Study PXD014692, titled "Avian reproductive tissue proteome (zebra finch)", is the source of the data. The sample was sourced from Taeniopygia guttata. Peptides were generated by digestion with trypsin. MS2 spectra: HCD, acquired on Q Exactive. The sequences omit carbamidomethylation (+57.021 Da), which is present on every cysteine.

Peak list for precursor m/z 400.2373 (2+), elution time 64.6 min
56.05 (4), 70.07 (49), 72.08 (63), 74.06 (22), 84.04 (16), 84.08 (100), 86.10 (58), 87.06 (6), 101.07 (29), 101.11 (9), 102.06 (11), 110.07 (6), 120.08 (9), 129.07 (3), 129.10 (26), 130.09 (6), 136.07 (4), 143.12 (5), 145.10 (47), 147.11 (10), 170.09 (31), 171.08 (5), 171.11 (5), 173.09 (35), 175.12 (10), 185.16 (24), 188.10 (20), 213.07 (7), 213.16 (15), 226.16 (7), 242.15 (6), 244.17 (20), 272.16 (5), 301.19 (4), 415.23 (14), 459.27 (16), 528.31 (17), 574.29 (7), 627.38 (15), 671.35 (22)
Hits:
1) TAVLGNPK (high, 99%)
PTMs: none; Molecular formula: C35H62N10O11; Calculated monoisotopic mass: 798.4600 Da; Precursor mass error: +0.1 ppm; Share of listed intensity explained: 73%; Precursor neutral mass: 798.460 Da; Order taken from the database: T1-A2, G5-N6
Fragment matches:
- imm(P), 70.07
- imm(V), 72.08
- a1+, 74.06
- imm(K-NH3), 84.08
- imm(L/I), 86.10
- imm(N), 87.06
- imm(K), 101.11
- y1-H2O+, 129.10
- y1-NH3+, 130.09
- AV-CO internal, 143.12
- a2+, 145.10
- y1+, 147.11
- AV internal, 171.11
- b2+, 173.09
- VL-CO internal, 185.16
- VL internal, 213.16
- y2-H2O+, 226.16
- y2+, 244.17
- b3+, 272.16
- y4+, 415.23
- y5+, 528.31
- y6+, 627.38